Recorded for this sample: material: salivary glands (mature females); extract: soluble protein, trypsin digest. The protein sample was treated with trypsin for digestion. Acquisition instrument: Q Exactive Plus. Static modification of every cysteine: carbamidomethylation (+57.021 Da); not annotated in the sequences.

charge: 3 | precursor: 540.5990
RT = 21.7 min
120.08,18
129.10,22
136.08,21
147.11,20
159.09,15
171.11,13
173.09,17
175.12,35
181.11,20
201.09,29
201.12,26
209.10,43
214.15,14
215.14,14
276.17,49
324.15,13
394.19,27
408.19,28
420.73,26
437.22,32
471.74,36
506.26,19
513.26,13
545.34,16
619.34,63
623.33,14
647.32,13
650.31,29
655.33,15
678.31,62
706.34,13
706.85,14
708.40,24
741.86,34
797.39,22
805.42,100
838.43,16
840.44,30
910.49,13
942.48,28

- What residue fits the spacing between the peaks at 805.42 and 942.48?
  Peak-to-peak difference 137.06; matches histidine (H), residue mass 137.06.

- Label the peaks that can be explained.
  y1: 175.12
y2: 276.17
y4: 506.26
y5: 619.34
y6: 805.42
y7: 942.48
y7++: 471.74
y11++: 706.34
y12++: 741.86
b2: 209.10
b4: 394.19
b6: 678.31
b7++: 408.19
a2: 181.11
a6: 650.31
internal-LT: 215.14
internal-HW: 324.15
imm F: 120.08
imm W: 159.09
y11++ isotope: 706.85

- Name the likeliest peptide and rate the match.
  HANAFHHWLTETR
Estimated confidence: 99%

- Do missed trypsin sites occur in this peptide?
  Missed sites: 0.

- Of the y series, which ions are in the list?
  y1, y2, y4, y5, y6, y7, y11 and y12.

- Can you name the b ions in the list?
  b2, b4, b6 and b7.

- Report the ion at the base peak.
  m/z 805.42 corresponds to y6, i.e. the last 6 residues (WLTETR), charge 1+.